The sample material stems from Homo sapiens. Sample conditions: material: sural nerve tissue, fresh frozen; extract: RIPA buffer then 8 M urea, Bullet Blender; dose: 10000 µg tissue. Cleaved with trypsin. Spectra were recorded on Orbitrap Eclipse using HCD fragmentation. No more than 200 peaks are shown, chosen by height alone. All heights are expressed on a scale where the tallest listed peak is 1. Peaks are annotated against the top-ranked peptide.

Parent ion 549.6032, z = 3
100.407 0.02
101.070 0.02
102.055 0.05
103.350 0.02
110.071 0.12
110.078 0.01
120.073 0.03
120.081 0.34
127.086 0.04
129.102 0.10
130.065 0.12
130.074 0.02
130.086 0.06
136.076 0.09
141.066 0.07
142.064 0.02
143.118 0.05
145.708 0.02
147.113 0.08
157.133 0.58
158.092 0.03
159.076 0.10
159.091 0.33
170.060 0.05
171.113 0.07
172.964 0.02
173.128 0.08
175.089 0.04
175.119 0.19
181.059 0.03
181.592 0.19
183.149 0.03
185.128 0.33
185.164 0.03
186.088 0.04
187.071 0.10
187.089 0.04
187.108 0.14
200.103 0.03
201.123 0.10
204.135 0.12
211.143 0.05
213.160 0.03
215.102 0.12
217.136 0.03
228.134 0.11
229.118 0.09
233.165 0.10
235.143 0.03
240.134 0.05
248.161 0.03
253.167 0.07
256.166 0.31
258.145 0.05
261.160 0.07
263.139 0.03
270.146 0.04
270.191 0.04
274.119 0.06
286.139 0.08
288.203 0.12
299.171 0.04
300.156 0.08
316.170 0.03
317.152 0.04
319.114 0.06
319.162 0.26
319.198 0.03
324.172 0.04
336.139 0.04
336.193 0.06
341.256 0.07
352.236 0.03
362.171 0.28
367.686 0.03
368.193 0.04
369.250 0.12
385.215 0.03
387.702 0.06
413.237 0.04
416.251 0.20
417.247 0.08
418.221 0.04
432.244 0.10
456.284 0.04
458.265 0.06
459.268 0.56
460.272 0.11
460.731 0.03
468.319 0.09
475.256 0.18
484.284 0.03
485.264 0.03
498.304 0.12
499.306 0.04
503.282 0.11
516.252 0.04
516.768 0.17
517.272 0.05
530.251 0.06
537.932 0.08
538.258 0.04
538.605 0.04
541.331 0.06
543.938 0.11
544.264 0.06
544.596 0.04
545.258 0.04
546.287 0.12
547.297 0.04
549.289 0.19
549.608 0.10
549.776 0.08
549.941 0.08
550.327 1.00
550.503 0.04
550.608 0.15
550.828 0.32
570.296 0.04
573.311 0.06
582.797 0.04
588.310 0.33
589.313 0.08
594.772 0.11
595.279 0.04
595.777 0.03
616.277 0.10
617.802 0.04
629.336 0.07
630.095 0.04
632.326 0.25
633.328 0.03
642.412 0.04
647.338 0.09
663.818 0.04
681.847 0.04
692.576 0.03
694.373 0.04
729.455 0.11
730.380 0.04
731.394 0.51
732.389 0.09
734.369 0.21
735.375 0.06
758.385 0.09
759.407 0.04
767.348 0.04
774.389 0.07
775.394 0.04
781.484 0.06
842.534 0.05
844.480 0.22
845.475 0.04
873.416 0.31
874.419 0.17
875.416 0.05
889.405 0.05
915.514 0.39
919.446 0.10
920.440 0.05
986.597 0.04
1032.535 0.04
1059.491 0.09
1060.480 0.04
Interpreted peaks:
175.119  y1
288.203  y2
459.268  y4
588.310  y5
774.389  y6
387.702  y6++
889.405  y7
270.191  b2
498.304  b4
629.336  b5
758.385  b6
873.416  b7
1059.491  b8
530.251  b8++
594.772  b9++
158.092  y1-NH3
385.215  y3-NH3
570.296  y5-H2O
253.167  b2-NH3
127.086  b2-NH3++
352.236  b3-NH3
102.055  imm. E
159.091  imm. W
460.272  y4 iso1
499.306  b4 iso1
589.313  y5 iso1
595.279  b9++ iso1
595.777  b9++ iso2
775.394  y6 iso1
874.419  b7 iso1
875.416  b7 iso2
Leading candidate: LRVEMEDWEGNLR (confident, 99%)
Modified residues: none
Precursor error: -0.3 ppm
Bond coverage: 9 of 12
Protein: Angiopoietin-related protein 7 (ANGPTL7, O43827)
Position in protein: 219-231
Taxon: Homo sapiens